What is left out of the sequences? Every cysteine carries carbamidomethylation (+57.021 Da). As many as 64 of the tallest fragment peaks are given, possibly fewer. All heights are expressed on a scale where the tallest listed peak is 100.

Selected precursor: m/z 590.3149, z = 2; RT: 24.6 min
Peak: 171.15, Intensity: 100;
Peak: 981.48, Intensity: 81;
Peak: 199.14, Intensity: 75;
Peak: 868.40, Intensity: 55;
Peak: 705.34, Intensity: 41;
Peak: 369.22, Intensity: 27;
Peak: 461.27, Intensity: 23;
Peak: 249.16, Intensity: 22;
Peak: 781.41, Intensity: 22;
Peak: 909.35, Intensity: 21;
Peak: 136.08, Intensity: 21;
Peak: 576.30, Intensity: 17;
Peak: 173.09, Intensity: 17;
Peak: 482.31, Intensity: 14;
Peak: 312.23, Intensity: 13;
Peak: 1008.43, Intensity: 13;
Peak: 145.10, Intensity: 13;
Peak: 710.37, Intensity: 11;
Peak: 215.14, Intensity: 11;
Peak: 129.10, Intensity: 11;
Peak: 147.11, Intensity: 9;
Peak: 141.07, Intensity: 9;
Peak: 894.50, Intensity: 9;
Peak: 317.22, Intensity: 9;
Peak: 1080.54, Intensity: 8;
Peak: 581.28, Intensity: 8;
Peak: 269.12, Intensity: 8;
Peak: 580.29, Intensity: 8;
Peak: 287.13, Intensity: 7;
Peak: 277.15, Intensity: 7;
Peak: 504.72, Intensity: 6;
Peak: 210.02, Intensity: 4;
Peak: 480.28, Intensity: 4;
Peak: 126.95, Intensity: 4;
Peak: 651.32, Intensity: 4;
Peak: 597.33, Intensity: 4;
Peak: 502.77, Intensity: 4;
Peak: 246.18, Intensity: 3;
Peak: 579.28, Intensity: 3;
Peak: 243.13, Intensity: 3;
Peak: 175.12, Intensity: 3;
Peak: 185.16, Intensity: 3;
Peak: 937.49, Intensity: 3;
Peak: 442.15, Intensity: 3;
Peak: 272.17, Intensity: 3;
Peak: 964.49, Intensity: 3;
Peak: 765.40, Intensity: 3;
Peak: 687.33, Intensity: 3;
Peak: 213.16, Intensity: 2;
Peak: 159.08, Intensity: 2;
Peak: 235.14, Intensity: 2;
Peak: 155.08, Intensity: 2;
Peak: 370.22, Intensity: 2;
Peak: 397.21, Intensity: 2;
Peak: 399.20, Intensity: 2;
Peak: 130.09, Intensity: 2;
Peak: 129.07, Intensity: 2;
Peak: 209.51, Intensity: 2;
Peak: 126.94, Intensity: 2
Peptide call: VVLYEDGSAVK
How sure: 0.99
Precursor error: -2.6 ppm | Share of listed intensity explained: 64% | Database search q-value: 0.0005 | Observed mass: 1178.615 Da
Annotation: y1-H2O = 129.10; y1-NH3 = 130.09; imm(Y) = 136.08; y1 = 147.11; a2 = 171.15; int VL-CO = 185.16; b2 = 199.14; int VL = 213.16; y2 = 246.18; int LY-CO = 249.16; int LY = 277.15; b3 = 312.23; y3 = 317.22; y5 = 461.27; y6 = 576.30; y7-H2O = 687.33; y7 = 705.34; y8 = 868.40; y9 = 981.48
Probable co-eluting peptide: GTQLATEYGIK [z=2] - b2 = 159.08; b3 = 287.13; y4 = 480.28; y6 = 710.37; y7 = 781.41; y8 = 894.50

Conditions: The sample was digested using trypsin. Fragmentation was done with HCD.